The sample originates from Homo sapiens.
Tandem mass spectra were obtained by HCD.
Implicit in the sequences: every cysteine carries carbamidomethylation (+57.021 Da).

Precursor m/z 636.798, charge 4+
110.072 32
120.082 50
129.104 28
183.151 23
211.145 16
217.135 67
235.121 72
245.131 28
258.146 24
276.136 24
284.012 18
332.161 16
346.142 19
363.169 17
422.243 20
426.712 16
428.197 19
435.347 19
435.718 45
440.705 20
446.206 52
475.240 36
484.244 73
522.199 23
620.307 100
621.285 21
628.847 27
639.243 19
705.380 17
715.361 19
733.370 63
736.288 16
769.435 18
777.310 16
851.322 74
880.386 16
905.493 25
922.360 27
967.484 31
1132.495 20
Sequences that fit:
1. PFSNPLAPDGHDVDDPHSFHQSK, good
Modified residues: none; Molecular formula: C112H158N32O37; Matched intensity: 56%; Cleavages seen: 6 of 22; Protein match: Protein Red (IK, Q13123); Residues: 8-30; Residues the ladder does not order: P1-F2, P5-D15, S18-K23
Identified fragments:
| m/z | ion |
|---|---|
| 484.244 | y(8)^2 |
| 235.121 | internal PH |
| 217.135 | a(2) |
| 733.370 | y(6) |
| 446.206 | b(4) |
| 120.082 | imm F |
| 435.718 | y(7)^2 |
| 475.240 | y(8)-18^2 |
| 110.072 | imm H |
| 967.484 | y(8) |
| 245.131 | b(2) |
| 129.104 | y(1)-18 |
| 183.151 | internal PL-28 |
| 522.199 | internal PDGHD |
| 715.361 | y(6)-18 |
| 428.197 | b(4)-18 |
| 211.145 | internal PL |
| 426.712 | y(7)-18^2 |
| 332.161 | b(3) |